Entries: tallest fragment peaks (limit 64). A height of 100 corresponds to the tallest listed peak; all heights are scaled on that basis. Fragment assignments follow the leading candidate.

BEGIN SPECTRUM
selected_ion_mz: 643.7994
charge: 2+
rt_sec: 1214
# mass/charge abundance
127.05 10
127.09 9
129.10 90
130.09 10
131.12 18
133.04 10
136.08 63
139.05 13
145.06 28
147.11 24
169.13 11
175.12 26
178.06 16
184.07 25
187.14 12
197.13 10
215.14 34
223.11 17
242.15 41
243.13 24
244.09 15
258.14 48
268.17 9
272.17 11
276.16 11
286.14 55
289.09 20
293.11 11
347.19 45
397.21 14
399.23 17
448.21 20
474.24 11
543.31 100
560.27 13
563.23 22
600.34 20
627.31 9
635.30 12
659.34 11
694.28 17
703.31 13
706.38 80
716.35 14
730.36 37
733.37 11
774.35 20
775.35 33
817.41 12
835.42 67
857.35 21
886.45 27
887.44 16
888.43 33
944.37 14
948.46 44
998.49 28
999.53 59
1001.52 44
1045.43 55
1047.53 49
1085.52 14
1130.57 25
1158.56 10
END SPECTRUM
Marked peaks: {"y1 +K": 147.11, "y2 +E": 276.16, "y3 +A": 347.19, "y5 +PV": 543.31, "y6 +Y": 706.38, "y7 +E": 835.42, "y8 +Y": 998.49, "y9 +S": 1085.52, "b2 +GS": 145.06, "y1-H2O": 129.10, "y1-NH3": 130.09, "y2-H2O": 258.14, "y7-H2O": 817.41, "b2-H2O": 127.05, "b3-H2O": 184.07, "int. PVA": 268.17, "int. PVAE": 397.21, "Imm-Y": 136.08}
Potential peptides:
* GSGSYEYPVAEK (confident)
Modifications: none | Chemical formula: C57H83N13O21 | Theoretical neutral mass: 1285.5826 Da | Error: +1.2 ppm | Intensity explained: 40% | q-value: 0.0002 | From protein: Gap junction alpha-5 protein (GJA5, P36382) | Organism: Homo sapiens | Order taken from the database: G1-S2, P8-V9

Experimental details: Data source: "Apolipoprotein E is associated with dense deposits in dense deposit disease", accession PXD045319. Organism: Homo sapiens. Recorded for this sample: material: laser-microdissected glomeruli (FFPE kidney biopsy). Digest: trypsin.